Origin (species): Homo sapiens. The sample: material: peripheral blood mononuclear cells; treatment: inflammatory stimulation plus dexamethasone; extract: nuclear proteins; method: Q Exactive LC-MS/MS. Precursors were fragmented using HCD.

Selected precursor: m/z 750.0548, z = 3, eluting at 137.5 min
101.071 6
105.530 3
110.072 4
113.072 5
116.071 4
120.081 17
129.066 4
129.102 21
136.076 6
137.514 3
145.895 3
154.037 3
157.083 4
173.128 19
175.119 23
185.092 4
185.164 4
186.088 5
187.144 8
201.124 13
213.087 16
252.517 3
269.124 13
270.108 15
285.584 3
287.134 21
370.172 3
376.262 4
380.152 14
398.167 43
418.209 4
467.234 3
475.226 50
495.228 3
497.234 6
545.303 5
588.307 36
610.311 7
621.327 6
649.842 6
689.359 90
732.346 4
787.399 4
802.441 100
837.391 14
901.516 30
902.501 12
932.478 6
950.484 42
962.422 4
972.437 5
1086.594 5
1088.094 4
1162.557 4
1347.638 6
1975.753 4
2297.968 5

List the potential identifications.
SLEKSYELPDGQVITIGNER
How sure: confident, 99%
Other contenders: none

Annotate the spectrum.
101.071 imm Q
136.076 imm Y
173.128 a2+
175.119 y1+
185.092 int(PD-CO)
186.088 int(GQ)
201.124 b2+
213.087 int(PD)
270.108 int(PDG)
287.134 y2-NH3+
398.167 int(PDGQ)
418.209 y3+
467.234 b8-NH3++
475.226 y4+
497.234 int(PDGQV)
545.303 b5+
588.307 y5+
649.842 y12++
689.359 y6+
802.441 y7+
837.391 b7+
901.516 y8+
932.478 b8-H2O+
950.484 b8+
1086.594 y10+
1162.557 b10+
1347.638 b12+

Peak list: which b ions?
b2, b5, b7, b8, b10 and b12.

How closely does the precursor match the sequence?
Calculated m/z 750.0534 implies an error of +1.9 ppm.